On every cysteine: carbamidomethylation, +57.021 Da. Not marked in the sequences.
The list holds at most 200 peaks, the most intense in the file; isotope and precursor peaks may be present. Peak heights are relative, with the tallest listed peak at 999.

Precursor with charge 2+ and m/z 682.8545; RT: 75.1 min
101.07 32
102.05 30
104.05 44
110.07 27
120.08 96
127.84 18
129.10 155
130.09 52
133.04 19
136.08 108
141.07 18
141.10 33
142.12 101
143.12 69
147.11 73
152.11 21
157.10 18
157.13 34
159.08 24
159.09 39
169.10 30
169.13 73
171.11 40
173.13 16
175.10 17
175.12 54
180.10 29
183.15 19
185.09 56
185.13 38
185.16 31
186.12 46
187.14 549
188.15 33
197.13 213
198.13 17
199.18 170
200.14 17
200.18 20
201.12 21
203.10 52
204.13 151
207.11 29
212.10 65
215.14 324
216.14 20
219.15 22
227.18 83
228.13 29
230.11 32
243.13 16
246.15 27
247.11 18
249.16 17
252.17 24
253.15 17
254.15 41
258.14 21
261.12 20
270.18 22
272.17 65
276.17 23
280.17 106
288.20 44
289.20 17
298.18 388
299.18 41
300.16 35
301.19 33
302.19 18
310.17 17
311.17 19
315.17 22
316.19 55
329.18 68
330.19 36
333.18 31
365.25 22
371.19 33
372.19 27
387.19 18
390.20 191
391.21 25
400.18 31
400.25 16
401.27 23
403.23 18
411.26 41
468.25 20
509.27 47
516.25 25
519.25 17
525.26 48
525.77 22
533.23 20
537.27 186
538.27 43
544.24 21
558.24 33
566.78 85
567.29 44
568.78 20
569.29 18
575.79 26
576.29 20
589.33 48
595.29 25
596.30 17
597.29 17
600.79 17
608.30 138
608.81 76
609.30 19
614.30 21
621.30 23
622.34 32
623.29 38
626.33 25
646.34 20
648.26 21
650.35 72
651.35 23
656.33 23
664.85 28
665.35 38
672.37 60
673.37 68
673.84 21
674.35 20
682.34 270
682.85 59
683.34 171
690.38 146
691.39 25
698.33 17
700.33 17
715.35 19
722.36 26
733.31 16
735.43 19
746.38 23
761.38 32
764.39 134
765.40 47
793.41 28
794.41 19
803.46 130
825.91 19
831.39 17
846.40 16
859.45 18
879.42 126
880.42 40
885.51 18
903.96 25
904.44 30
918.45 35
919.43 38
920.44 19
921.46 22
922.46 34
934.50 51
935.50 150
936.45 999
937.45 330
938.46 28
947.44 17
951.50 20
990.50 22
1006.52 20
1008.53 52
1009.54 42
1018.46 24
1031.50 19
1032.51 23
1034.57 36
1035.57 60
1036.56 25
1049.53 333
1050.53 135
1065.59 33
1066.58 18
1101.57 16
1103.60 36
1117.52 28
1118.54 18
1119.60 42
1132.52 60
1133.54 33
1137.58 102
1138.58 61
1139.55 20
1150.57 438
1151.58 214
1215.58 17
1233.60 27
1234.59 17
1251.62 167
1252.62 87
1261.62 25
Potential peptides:
#1 ITTLGDNLFGEGK, probability 0.99
Formula: C60H97N15O21; Mass error: -2.9 ppm; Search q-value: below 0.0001; Protein: Leucine-rich repeat domain-containing protein (DWX27_06805, A0A415ANP9); Species: Bacteroides intestinalis; Neutral mass: 1363.694 Da
Explained peaks: 147.11 y1 | 204.13 y2 | 333.18 y3 | 390.20 y4 | 537.27 y5 | 650.35 y6 | 764.39 y7 | 879.42 y8 | 936.45 y9 | 1049.53 y10 | 525.26 y10++ | 1150.57 y11 | 575.79 y11++ | 1251.62 y12 | 215.14 b2 | 316.19 b3 | 129.10 y1-H2O | 130.09 y1-NH3 | 186.12 y2-H2O | 315.17 y3-H2O | 372.19 y4-H2O | 519.25 y5-H2O | 746.38 y7-H2O | 1032.51 y10-NH3 | 1133.54 y11-NH3 | 1233.60 y12-H2O | 1234.59 y12-NH3 | 197.13 b2-H2O | 298.18 b3-H2O | 411.26 b4-H2O | 187.14 a2 | 143.12 int LG-CO | 171.11 int LG | 185.09 int TT-H2O | 200.14 int NL-CO | 203.10 int TT | 228.13 int NL | 387.19 int TLGD | 400.18 int LGDN | 102.05 E immonium | 120.08 F immonium | 188.15 a2 iso1 | 198.13 b2-H2O iso1 | 216.14 b2 iso1 | 299.18 b3-H2O iso1 | 525.77 y10++ iso1 | 538.27 y5 iso1 | 576.29 y11++ iso1 | 765.40 y7 iso1 | 880.42 y8 iso1 | 937.45 y9 iso1 | 1050.53 y10 iso1 | 1151.58 y11 iso1 | 1252.62 y12 iso1
Probable second peptide in the scan: ASAVVPTLYGDIR, charge 2, m/z 681.37; its peaks: 159.08 b2 | 175.12 y1 | 230.11 b3 | 288.20 y2 | 329.18 b4 | 403.23 y3 | 934.50 y8

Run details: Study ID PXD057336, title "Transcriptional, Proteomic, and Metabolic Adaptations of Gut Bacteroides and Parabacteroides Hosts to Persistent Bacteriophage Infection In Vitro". Proteolysis: trypsin. Measured on Orbitrap Exploris 480 (HCD).